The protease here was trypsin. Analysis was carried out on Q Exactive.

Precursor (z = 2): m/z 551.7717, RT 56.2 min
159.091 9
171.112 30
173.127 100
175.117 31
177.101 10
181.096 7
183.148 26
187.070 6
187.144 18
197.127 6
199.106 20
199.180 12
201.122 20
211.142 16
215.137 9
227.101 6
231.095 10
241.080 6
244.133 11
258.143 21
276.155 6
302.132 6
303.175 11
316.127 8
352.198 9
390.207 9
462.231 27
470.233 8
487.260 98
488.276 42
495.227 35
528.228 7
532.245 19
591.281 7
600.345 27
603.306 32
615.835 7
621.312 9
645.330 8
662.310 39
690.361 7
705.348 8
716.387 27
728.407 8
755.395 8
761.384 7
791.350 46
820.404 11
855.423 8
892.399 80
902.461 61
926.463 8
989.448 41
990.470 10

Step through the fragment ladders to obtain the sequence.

The 2+ precursor ion, m/z 551.7717, has neutral mass 1101.529 Da.

y series | from C-terminus | start H2O + H+ (19.018):
y2 276.155: +257.137 = a gap that may be E + K, or R + T (this step gives no order)
y3 462.231: +186.076 = W
y4 591.281: +129.050 = E
y5 662.310: +71.029 = A
y6 791.350: +129.040 = E
y7 892.399: +101.049 = T
y8 989.448: +97.049 = P
End of the y ladder to MH+: 113.09 = L/I

Reading, N- to C-terminus: LPTEAEW(257.137 Da) (unresolved stretches are given as masses). Any L could be I.

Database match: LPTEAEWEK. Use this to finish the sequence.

EK accounts for the 257.137 gap (calc. 257.138).
The whole peptide comes to 1101.534 Da, against 1101.529 measured.

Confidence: 99%
Ion assignments: 276.155 is y2; 462.231 is y3; 591.281 is y4; 662.310 is y5; 791.350 is y6; 892.399 is y7; 989.448 is y8; 495.227 is y8++; 211.142 is b2; 258.143 is y2-H2O; 183.148 is a2; 302.132 is int. TEA; 528.228 is int. PTEAE; 159.091 is imm(W)